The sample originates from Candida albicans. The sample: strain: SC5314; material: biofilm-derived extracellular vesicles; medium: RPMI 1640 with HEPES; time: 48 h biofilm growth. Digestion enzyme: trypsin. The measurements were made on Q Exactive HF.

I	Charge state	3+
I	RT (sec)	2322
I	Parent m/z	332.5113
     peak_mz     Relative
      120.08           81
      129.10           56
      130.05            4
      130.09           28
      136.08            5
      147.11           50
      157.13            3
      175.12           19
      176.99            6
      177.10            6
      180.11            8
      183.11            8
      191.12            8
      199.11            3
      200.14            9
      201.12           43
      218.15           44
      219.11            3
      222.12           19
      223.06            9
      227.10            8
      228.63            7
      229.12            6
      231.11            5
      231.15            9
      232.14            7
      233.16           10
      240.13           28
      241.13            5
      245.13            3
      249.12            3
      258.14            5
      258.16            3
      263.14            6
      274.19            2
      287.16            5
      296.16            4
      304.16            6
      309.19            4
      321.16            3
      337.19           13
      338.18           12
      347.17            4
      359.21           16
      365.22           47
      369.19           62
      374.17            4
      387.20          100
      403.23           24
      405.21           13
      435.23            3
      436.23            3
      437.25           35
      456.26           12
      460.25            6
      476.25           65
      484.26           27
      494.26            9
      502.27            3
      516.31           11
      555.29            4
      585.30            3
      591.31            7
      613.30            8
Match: EKFPEFAK
Conf.: near certain, 99%
Formula: C48H70N10O13 | Calculated mass: 994.5124 Da | Error: -0.3 ppm | Explained intensity: 65% | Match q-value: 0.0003 | Organism: Candida albicans | Stretches of unproven order: E1-K2
Identified fragments: {"120.08": "imm F", "129.10": "y1-18", "130.09": "y1-17", "147.11": "y1", "183.11": "y3(2+)", "191.12": "int. FA-28", "199.11": "int. PE-28", "200.14": "y2-18", "201.12": "y2-17", "218.15": "y2", "219.11": "int. FA", "227.10": "int. PE", "240.13": "b2-18", "245.13": "int. FP", "258.14": "b2", "287.16": "y5-18(2+)", "296.16": "y5(2+)", "365.22": "y3", "374.17": "int. FPE", "387.20": "b3-18", "405.21": "b3", "476.25": "y4-18", "484.26": "b4-18", "494.26": "y4", "502.27": "b4", "591.31": "y5", "613.30": "b5-18"}